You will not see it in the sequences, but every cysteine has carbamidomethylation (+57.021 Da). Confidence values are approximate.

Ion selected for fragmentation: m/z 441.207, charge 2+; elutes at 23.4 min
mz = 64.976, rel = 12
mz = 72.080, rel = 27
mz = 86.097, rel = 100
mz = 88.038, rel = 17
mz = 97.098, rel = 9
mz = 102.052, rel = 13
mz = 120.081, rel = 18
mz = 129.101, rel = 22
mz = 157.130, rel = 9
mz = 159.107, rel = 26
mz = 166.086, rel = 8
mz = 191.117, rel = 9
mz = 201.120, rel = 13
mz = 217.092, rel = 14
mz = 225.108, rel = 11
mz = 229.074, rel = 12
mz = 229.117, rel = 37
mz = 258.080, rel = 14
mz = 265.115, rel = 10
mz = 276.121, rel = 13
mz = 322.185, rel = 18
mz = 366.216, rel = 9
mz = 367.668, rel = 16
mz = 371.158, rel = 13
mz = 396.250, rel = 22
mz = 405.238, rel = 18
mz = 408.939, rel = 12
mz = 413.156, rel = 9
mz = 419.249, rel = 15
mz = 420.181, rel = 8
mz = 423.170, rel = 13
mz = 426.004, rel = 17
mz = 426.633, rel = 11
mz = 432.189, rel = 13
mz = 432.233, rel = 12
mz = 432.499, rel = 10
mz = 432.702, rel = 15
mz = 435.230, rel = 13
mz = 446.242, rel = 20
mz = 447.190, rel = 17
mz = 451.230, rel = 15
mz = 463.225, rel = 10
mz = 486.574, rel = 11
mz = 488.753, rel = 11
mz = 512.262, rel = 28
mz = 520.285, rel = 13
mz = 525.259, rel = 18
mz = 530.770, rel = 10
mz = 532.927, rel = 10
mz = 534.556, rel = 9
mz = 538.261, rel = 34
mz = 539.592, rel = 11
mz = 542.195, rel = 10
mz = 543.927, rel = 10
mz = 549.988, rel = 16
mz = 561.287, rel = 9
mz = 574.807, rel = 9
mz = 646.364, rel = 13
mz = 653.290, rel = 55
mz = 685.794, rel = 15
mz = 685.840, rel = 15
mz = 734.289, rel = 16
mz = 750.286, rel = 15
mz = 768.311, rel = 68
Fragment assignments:
322.185 y2 +FR
451.230 y3 +E
538.261 y4 +S
653.290 y5 +D
768.311 y6 +D
229.117 b2 +LD
201.120 a2
86.097 L/I immonium
88.038 D immonium
120.081 F immonium
Assignment: LDDSEFR
Estimated confidence: secure
Alternatives: -
Chemical formula: C37H56N10O15; Monoisotopic mass: 880.3927 Da; Intensity explained: 34%; Measured neutral mass: 880.399 Da; Order not shown by the fragments: F6-R7

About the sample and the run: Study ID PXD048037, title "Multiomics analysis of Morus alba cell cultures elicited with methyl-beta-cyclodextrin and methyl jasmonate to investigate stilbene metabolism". The sample originates from Morus alba. Recorded for this sample: material: suspension culture cells; extract: total protein, phenol extraction, tryptic digest. For digestion, trypsin was used. Data were collected with CID fragmentation on 6550 iFunnel Q-TOF LC/MS.